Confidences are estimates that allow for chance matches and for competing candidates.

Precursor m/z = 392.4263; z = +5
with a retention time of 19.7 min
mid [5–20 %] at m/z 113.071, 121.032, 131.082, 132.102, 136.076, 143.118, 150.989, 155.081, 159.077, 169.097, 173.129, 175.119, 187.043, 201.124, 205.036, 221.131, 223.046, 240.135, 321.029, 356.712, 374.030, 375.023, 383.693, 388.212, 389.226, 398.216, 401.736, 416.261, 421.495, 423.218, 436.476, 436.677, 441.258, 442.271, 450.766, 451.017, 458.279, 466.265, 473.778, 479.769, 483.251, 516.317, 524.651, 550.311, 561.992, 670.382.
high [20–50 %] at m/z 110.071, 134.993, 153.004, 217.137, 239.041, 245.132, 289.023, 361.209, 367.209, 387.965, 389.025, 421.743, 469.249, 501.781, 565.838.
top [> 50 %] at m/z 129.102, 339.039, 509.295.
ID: GTVEKAEIIADKQSGKKR - 0.90
PTMs: none | Calculated monoisotopic mass: 1957.0956 Da | Precursor mass error: -0.3 ppm | Intensity explained: 19% | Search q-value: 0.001 | Protein's organism: Homo sapiens | Order not fixed by the main ion series: G1-T2, V3-E4, K5-I8, K12-K17
Identified fragments: 175.119 = y1, 416.261 = y7(2+), 473.778 = y8(2+), 509.295 = y9(2+), 565.838 = y10(2+), 524.651 = y14(3+), 159.077 = b2, 240.135 = b3-18, 131.082 = a2, 389.025 = p-17(5+), 389.226 = p-17(5+) M+1

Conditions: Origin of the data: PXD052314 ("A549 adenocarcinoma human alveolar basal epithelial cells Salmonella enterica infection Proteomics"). The study covers Escherichia coli and Homo sapiens. Enzyme: none (no digestion step). The instrument in this experiment was Orbitrap Exploris 480; ions were fragmented by HCD.